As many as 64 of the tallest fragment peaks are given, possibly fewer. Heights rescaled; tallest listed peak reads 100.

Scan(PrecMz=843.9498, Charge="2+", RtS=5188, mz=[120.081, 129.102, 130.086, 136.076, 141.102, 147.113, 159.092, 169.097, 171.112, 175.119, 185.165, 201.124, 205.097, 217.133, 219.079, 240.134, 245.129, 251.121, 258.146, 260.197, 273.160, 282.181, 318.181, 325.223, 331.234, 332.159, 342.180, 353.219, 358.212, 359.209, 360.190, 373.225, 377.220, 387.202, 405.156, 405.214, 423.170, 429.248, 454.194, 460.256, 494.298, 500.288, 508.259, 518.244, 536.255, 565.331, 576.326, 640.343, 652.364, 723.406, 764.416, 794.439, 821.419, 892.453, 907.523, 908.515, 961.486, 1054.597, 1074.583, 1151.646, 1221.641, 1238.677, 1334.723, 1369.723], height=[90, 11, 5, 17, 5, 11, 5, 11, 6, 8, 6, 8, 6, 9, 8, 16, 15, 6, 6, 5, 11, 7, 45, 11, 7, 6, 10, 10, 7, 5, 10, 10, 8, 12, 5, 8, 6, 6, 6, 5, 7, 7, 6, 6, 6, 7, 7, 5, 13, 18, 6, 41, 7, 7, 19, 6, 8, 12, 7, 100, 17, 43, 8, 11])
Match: LGFMSPFIAASAYALK (secure)
Mods: none
Chemical formula: C81H123N17O20S
Monoisotopic mass: 1685.8851 Da
Cleavages seen: 14 of 15
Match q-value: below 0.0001
Protein's organism: Nasonia vitripennis
Stretches of unproven order: L1-G2
Ion assignments: y11 1151.65; Imm-F 120.08; b3 318.18; y12 1238.68; y8 794.44; y9 907.52; y7 723.41; y12-NH3 1221.64; Imm-Y 136.08; internal PF 245.13; y6 652.36; y10 1054.60; y1-H2O 129.10; y13 1369.72; y1 147.11; internal PF-CO 217.13; internal MS 219.08; y3 331.23; y11++ 576.33; internal PFIAA 500.29; y4 494.30; internal PFI 358.21; y5 565.33; a5 508.26; internal SPF 332.16; b5 536.26; internal GF 205.10; b5-H2O 518.24; b2 171.11; internal PFIA 429.25; internal GFMS 423.17; y2 260.20; y1-NH3 130.09
Probable co-eluting peptide: APAIIFIDELDAIGTK (2+), giving b2 169.10; b3 240.13; b4 353.22; y9 961.49; y12 1334.72

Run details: Origin (species): Nasonia vitripennis. Tissues crushed in liquid nitrogen, lysed in PBS with 0.1% SDS and protease inhibitors; 15 µg short-run SDS-PAGE, single band in-gel reduced, alkylated, trypsin-digested; label-free nanoLC-MS/MS on Q Exactive HF. For digestion, trypsin was used. Acquisition was done on Q Exactive HF.